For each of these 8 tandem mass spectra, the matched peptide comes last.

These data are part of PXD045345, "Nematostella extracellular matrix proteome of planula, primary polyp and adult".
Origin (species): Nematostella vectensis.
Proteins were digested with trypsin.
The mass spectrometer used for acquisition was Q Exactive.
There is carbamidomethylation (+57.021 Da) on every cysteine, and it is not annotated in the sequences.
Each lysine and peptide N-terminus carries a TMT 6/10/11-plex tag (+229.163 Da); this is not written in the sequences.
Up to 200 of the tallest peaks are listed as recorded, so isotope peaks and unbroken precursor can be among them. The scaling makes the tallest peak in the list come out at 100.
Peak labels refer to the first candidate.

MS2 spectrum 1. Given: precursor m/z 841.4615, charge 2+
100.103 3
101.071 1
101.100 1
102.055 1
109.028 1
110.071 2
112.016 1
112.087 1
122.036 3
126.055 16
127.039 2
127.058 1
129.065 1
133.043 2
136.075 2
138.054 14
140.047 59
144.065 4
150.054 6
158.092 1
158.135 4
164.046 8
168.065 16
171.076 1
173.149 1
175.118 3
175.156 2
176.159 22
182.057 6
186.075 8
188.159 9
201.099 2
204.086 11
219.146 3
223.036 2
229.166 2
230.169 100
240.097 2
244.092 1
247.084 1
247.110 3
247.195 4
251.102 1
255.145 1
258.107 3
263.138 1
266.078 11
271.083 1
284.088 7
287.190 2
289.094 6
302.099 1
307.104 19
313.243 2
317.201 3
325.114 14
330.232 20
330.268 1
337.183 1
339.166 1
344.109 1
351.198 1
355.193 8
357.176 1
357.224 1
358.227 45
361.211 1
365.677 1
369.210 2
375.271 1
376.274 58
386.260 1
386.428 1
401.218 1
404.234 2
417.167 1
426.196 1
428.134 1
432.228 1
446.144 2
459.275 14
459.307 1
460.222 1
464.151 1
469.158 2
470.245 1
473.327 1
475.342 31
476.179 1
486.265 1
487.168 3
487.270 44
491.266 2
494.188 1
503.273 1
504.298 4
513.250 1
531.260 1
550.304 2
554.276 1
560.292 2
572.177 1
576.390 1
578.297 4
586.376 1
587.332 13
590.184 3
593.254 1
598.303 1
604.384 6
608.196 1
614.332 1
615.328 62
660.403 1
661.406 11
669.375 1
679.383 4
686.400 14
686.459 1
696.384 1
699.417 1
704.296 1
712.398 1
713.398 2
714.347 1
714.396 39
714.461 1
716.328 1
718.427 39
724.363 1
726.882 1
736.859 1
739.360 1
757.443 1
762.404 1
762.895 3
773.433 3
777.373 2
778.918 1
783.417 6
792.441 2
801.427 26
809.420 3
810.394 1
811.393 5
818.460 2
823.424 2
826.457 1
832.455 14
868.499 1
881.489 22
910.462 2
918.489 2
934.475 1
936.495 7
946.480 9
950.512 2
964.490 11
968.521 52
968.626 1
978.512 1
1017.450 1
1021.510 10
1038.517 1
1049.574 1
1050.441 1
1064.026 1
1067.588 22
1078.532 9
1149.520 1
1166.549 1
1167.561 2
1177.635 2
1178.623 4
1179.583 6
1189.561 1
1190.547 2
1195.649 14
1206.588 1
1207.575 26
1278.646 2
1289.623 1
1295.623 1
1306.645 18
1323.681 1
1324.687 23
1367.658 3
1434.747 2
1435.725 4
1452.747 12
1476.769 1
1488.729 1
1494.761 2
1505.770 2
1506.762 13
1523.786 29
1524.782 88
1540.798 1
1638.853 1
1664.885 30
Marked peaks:
376.274  y1
475.342  y2
604.384  y3
661.406  y4
718.427  y5
881.489  y6
968.521  y7
1067.588  y8
1195.649  y9
1324.687  y10
358.227  b1
487.270  b2
615.328  b3
714.396  b4
801.427  b5
964.490  b6
1021.510  b7
1078.532  b8
1207.575  b9
1306.645  b10
586.376  y3-H2O
950.512  y7-H2O
1049.574  y8-H2O
1177.635  y9-H2O
1178.623  y9-NH3
470.245  b2-NH3
598.303  b3-NH3
696.384  b4-H2O
783.417  b5-H2O
946.480  b6-H2O
1189.561  b9-H2O
1190.547  b9-NH3
1289.623  b10-NH3
330.232  a1
459.275  a2
587.332  a3
686.400  a4
773.433  a5
936.495  a6
1179.583  a9
1278.646  a10
832.455  precursor-H2O(2+)
240.097  int. EQ-H2O
244.092  int. GGE
251.102  int. SY
258.107  int. EQ
339.166  int. EQV-H2O
357.176  int. EQV
101.071  Q immonium
102.055  E immonium
136.075  Y immonium
230.169  whole tag
Proposed sequence: QEQVSYGGEVK
Reliability: confident, 99%

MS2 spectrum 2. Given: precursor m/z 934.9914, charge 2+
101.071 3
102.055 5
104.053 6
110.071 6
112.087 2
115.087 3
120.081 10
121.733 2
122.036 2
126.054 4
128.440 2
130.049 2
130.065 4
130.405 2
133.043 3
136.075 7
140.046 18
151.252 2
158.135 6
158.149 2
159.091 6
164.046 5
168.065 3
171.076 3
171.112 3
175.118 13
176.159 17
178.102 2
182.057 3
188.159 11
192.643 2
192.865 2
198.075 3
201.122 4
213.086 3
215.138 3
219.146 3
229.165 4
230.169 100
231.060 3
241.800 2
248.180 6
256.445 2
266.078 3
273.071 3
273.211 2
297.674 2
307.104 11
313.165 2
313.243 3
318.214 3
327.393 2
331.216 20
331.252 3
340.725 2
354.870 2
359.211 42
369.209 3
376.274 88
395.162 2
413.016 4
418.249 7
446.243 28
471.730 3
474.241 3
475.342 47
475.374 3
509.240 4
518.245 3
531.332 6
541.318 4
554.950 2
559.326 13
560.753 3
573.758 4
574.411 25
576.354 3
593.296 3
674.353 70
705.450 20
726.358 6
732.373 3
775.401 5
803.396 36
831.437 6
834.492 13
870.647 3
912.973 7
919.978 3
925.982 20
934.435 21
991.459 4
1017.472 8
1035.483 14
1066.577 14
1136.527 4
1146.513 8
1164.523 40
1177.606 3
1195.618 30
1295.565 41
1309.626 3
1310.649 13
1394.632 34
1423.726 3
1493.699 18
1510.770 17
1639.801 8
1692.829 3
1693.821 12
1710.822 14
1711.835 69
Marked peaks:
376.274  y1
475.342  y2
574.411  y3
705.450  y4
834.492  y5
1066.577  y7
1195.618  y8
1310.649  y9
1423.726  y10
1510.770  y11
359.211  b1
446.243  b2
559.326  b3
674.353  b4
803.396  b5
1035.483  b7
1164.523  b8
1295.565  b9
1394.632  b10
1493.699  b11
1177.606  y8-H2O
541.318  b3-H2O
1017.472  b7-H2O
1146.513  b8-H2O
331.216  a1
418.249  a2
531.332  a3
775.401  a5
1136.527  a8
925.982  precursor-H2O(2+)
201.122  int. SL
102.055  E immonium
104.053  M immonium
230.169  whole tag
Proposed sequence: ESLDEMTEMVVK
Reliability: confident, 99%

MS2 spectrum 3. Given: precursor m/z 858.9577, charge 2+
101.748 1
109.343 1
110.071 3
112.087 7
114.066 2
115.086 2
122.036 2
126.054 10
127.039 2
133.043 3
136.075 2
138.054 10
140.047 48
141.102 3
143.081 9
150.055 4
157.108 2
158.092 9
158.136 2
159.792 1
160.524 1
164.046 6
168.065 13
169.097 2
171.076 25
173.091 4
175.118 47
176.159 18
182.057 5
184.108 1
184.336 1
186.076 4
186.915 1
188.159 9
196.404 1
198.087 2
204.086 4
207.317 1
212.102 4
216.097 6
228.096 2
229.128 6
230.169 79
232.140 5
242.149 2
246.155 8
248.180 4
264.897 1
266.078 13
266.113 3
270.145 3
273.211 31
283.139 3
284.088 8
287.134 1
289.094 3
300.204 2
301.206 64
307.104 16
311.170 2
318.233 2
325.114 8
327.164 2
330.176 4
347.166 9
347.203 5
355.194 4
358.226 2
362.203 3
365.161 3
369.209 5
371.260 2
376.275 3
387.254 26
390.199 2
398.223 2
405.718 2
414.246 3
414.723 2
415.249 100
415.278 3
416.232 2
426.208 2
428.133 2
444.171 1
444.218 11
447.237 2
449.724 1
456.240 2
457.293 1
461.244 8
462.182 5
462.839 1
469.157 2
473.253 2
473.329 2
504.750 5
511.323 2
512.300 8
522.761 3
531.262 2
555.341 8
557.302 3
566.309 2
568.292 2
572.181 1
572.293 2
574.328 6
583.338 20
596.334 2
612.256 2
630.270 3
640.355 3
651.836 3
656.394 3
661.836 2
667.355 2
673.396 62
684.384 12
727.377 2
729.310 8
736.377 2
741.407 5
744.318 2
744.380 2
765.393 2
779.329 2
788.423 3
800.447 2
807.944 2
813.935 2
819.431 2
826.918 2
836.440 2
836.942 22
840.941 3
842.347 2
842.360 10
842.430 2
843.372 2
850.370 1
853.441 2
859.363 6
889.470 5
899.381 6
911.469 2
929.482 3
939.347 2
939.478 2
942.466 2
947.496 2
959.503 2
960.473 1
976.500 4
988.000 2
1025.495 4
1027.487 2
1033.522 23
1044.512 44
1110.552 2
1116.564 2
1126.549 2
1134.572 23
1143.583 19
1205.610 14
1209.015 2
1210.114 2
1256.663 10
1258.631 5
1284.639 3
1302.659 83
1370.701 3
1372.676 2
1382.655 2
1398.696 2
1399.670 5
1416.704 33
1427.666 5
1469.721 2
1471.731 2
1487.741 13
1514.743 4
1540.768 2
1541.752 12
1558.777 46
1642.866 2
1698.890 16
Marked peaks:
175.118  y1
246.155  y2
347.203  y3
461.244  y4
574.328  y5
673.396  y6
788.423  y7
889.470  y8
976.500  y9
1033.522  y10
1134.572  y11
1205.610  y12
1302.659  y13
651.836  y13(2+)
1416.704  y14
301.206  b1
415.249  b2
512.300  b3
583.338  b4
684.384  b5
741.407  b6
929.482  b8
1044.512  b9
1143.583  b10
1256.663  b11
1370.701  b12
157.108  y1-H2O
158.092  y1-NH3
229.128  y2-NH3
330.176  y3-NH3
444.218  y4-NH3
557.302  y5-NH3
1116.564  y11-H2O
1284.639  y13-H2O
1398.696  y14-H2O
1399.670  y14-NH3
398.223  b2-NH3
566.309  b4-NH3
667.355  b5-NH3
911.469  b8-H2O
1027.487  b9-NH3
1126.549  b10-NH3
273.211  a1
387.254  a2
555.341  a4
656.394  a5
141.102  int. PA-CO
169.097  int. PA
173.091  int. AT
184.108  int. NP-CO
198.087  int. NT-H2O
212.102  int. NP
216.097  int. NT
270.145  int. PAT
283.139  int. NPA
287.134  int. NTA
327.164  int. PATG
112.087  R-NH3 immonium
230.169  whole tag
Proposed sequence: ANPATGSTDVINTAR
Reliability: confident, 99%

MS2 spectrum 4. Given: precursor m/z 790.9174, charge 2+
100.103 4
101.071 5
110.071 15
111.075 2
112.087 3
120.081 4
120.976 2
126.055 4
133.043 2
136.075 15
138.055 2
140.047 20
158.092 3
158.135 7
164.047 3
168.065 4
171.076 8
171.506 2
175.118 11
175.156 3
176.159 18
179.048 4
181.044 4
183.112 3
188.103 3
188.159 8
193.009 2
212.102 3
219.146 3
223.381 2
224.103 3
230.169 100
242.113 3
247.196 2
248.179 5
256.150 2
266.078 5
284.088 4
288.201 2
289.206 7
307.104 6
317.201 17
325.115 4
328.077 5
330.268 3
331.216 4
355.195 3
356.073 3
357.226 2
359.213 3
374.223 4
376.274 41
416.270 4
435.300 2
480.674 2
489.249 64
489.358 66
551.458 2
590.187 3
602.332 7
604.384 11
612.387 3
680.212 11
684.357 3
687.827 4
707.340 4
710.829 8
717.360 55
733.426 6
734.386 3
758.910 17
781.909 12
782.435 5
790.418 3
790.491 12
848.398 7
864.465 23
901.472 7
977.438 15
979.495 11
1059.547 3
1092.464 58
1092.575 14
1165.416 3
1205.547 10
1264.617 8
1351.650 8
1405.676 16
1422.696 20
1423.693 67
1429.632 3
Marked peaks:
376.274  y1
489.358  y2
604.384  y3
733.426  y4
864.465  y5
979.495  y6
1092.575  y7
1264.617  y9
317.201  b1
374.223  b2
489.249  b3
602.332  b4
717.360  b5
848.398  b6
977.438  b7
1092.464  b8
1205.547  b9
289.206  a1
781.909  precursor-H2O(2+)
230.169  whole tag
Proposed sequence: SGDIDMEDLK
Reliability: confident, 99%

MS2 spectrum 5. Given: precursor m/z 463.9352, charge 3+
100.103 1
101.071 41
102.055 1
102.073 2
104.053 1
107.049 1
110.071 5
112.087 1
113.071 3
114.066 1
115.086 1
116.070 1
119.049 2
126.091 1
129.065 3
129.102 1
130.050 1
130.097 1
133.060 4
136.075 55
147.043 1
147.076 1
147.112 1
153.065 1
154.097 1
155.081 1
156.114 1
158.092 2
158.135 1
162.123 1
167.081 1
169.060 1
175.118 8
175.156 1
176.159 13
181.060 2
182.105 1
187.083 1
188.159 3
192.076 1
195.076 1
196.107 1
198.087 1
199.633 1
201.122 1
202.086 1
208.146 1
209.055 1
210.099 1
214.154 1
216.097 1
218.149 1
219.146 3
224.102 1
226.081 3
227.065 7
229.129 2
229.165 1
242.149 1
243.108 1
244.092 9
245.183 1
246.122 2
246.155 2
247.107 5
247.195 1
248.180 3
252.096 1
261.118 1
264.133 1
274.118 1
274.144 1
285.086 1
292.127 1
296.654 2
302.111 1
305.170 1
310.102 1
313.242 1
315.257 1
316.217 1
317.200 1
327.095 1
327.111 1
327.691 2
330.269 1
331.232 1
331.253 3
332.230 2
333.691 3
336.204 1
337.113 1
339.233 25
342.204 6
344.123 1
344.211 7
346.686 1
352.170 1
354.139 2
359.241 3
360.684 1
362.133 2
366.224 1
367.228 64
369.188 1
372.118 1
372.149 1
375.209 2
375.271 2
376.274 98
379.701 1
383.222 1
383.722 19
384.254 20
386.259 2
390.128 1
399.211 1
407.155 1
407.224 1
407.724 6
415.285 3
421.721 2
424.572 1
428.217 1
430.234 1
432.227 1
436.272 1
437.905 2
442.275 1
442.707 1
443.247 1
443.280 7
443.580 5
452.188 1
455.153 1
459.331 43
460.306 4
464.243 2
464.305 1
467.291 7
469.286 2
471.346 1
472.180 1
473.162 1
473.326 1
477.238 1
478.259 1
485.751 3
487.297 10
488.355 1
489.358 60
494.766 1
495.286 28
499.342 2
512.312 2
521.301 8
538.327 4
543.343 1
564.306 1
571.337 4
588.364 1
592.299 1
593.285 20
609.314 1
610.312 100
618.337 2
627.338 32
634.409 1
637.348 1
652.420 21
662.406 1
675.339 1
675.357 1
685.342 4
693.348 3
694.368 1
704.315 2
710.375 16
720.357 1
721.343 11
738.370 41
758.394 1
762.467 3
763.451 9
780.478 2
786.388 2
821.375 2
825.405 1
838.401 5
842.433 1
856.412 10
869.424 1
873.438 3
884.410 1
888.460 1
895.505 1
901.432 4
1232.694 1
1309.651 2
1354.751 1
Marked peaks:
376.274  y1
489.358  y2
245.183  y2(2+)
652.420  y3
780.478  y4
895.505  y5
367.228  b1
495.286  b2
610.312  b3
738.370  b4
901.432  b5
471.346  y2-H2O
634.409  y3-H2O
762.467  y4-H2O
763.451  y4-NH3
478.259  b2-NH3
592.299  b3-H2O
593.285  b3-NH3
296.654  b3-H2O(2+)
720.357  b4-H2O
721.343  b4-NH3
360.684  b4-H2O(2+)
884.410  b5-NH3
442.707  b5-NH3(2+)
339.233  a1
467.291  a2
710.375  a4
873.438  a5
216.097  int. QD-CO
244.092  int. QD
264.133  int. QY-CO
292.127  int. QY
372.149  int. QDQ
407.155  int. DQY
101.071  Q immonium
110.071  H immonium
136.075  Y immonium
102.073  Q immonium M+1
Proposed sequence: HQDQYIK
Reliability: confident, 99%

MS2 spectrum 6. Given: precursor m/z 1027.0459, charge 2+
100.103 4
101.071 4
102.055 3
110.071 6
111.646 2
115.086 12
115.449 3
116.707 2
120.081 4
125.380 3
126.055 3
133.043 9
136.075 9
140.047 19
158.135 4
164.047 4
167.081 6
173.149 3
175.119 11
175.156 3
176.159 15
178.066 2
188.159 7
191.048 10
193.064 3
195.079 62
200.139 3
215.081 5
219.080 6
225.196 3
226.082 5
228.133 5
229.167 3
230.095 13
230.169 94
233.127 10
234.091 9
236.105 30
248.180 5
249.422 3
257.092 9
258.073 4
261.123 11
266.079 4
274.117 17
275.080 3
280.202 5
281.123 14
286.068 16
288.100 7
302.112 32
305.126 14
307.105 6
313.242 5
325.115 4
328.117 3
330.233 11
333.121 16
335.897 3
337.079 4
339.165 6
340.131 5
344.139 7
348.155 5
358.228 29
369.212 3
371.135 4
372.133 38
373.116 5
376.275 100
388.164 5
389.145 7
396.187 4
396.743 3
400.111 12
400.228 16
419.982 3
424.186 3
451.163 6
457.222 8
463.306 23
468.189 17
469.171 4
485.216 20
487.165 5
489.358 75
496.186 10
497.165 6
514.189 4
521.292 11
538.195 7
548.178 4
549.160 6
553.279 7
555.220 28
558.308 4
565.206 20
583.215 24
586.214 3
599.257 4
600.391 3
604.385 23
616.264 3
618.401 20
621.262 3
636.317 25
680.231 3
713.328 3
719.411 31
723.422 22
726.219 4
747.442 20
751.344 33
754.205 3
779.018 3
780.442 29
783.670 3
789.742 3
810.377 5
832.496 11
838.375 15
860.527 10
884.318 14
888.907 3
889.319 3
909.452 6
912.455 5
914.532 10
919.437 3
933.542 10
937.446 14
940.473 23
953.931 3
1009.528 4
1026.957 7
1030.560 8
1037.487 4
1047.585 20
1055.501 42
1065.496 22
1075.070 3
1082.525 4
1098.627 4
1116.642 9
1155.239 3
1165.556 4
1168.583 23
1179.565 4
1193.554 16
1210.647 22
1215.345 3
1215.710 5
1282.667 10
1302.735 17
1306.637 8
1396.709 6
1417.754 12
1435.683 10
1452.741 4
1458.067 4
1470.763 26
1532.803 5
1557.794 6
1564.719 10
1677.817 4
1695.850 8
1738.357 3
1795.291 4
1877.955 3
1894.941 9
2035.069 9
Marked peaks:
376.275  y1
489.358  y2
618.401  y3
747.442  y4
860.527  y5
1116.642  y7
1215.710  y8
1302.735  y9
1417.754  y10
1532.803  y11
1695.850  y12
358.228  b1
521.292  b2
636.317  b3
751.344  b4
838.375  b5
937.446  b6
1065.496  b7
1193.554  b8
1306.637  b9
1435.683  b10
1564.719  b11
1677.817  b12
600.391  y3-H2O
1098.627  y7-H2O
919.437  b6-H2O
330.233  a1
810.377  a5
909.452  a6
101.071  Q immonium
102.055  E immonium
136.075  Y immonium
230.169  whole tag
Proposed sequence: QYDDSVQQLEELK
Reliability: confident, 99%

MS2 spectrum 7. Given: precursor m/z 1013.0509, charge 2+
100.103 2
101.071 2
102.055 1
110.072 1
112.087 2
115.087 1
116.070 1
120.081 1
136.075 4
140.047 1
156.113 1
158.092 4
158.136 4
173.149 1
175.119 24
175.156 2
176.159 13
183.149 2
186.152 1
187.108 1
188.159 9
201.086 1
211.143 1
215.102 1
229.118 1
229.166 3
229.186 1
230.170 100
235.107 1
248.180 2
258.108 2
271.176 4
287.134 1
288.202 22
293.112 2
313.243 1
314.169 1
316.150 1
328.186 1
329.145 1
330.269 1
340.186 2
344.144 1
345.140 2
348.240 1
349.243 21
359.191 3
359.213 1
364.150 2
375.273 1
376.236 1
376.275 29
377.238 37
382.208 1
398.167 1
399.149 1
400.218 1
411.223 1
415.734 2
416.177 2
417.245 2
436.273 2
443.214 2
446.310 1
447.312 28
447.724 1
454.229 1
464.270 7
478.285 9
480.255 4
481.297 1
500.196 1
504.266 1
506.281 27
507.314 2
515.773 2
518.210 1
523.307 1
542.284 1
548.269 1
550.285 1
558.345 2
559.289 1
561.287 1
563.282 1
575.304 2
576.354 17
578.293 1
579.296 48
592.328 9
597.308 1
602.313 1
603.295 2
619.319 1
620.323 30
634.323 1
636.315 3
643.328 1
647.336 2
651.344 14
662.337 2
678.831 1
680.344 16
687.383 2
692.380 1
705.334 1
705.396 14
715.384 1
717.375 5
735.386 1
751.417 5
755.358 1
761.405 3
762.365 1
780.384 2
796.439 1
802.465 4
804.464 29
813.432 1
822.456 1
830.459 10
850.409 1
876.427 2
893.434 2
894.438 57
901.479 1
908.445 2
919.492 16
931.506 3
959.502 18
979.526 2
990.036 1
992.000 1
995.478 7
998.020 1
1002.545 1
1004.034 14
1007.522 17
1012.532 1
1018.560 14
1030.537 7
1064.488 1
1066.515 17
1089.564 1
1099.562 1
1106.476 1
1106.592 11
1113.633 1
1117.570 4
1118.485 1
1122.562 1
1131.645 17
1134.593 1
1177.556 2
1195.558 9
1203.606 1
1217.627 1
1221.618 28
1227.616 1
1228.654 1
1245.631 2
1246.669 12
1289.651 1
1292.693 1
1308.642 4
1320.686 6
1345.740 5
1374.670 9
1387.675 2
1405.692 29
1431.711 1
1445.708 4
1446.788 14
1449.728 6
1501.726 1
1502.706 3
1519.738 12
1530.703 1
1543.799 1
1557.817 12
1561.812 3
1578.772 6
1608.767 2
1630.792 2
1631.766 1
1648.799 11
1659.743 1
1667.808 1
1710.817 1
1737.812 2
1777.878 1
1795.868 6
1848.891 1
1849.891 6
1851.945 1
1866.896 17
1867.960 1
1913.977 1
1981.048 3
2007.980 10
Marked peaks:
376.275  y1
447.312  y2
576.354  y3
705.396  y4
804.464  y5
919.492  y6
1018.560  y7
1131.645  y8
1246.669  y9
1345.740  y10
1446.788  y11
1561.812  y12
377.238  b1
464.270  b2
579.296  b3
680.344  b4
894.438  b6
1007.522  b7
1106.592  b8
1221.618  b9
1320.686  b10
1449.728  b11
1578.772  b12
558.345  y3-H2O
687.383  y4-H2O
901.479  y6-H2O
1113.633  y8-H2O
1228.654  y9-H2O
715.384  y11-NH3(2+)
1543.799  y12-H2O
561.287  b3-H2O
662.337  b4-H2O
761.405  b5-H2O
876.427  b6-H2O
1203.606  b9-H2O
1431.711  b11-H2O
349.243  a1
436.273  a2
979.526  a7
1292.693  a10
1004.034  precursor-H2O(2+)
187.108  int. VD-CO
201.086  int. EA
215.102  int. VD
229.118  int. DI
314.169  int. VDV
316.150  int. DTV
328.186  int. VDI
344.144  int. DVE
443.214  int. DIVD
102.055  E immonium
120.081  F immonium
230.170  whole tag
Proposed sequence: FSDTVDIVDVEEAK
Reliability: probable, 90%

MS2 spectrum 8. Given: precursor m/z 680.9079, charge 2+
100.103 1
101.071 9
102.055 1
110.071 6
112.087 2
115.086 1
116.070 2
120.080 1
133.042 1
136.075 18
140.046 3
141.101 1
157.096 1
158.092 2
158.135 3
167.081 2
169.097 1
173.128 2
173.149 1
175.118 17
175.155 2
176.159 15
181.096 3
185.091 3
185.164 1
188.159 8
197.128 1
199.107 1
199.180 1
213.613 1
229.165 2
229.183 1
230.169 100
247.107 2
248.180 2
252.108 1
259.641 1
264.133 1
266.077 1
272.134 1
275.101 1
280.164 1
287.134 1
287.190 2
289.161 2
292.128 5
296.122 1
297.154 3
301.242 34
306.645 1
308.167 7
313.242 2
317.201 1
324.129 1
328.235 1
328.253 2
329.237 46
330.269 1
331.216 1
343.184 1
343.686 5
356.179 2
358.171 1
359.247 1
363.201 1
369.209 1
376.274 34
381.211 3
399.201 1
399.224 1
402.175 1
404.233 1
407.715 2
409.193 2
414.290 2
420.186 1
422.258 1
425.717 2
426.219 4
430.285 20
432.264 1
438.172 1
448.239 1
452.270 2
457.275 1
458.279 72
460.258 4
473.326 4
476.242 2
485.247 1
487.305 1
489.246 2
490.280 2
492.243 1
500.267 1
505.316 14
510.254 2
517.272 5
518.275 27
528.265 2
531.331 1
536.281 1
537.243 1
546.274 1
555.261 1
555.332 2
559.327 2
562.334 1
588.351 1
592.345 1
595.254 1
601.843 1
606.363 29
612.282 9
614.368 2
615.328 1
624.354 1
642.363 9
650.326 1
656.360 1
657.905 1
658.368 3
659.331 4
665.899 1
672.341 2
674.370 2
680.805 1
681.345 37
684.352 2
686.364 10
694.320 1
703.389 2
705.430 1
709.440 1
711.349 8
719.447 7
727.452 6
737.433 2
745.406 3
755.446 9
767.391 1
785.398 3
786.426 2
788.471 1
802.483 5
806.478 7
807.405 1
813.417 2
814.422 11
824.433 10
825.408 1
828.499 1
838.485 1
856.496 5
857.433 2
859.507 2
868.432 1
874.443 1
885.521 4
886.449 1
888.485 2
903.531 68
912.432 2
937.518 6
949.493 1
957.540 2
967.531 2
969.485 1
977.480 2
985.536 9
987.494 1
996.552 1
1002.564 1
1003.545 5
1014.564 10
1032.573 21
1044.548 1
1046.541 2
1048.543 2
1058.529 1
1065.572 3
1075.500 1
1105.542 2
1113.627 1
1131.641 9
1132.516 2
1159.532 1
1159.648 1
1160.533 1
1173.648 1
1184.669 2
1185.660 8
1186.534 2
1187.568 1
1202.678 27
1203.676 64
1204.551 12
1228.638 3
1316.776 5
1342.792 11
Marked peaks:
376.274  y1
505.316  y2
606.363  y3
719.447  y4
806.478  y5
903.531  y6
452.270  y6(2+)
1032.573  y7
329.237  b1
458.279  b2
555.332  b3
642.363  b4
755.446  b5
856.496  b6
985.536  b7
359.247  y1-NH3
487.305  y2-H2O
588.351  y3-H2O
788.471  y5-H2O
885.521  y6-H2O
1014.564  y7-H2O
624.354  b4-H2O
737.433  b5-H2O
838.485  b6-H2O
967.531  b7-H2O
301.242  a1
430.285  a2
614.368  a4
727.452  a5
828.499  a6
957.540  a7
157.096  int. PS-CO
167.081  int. PS-H2O
185.091  int. PS
399.224  int. PSIT
528.265  int. PSITE
102.055  E immonium
230.169  whole tag
Proposed sequence: VEPSITEK
Reliability: confident, 99%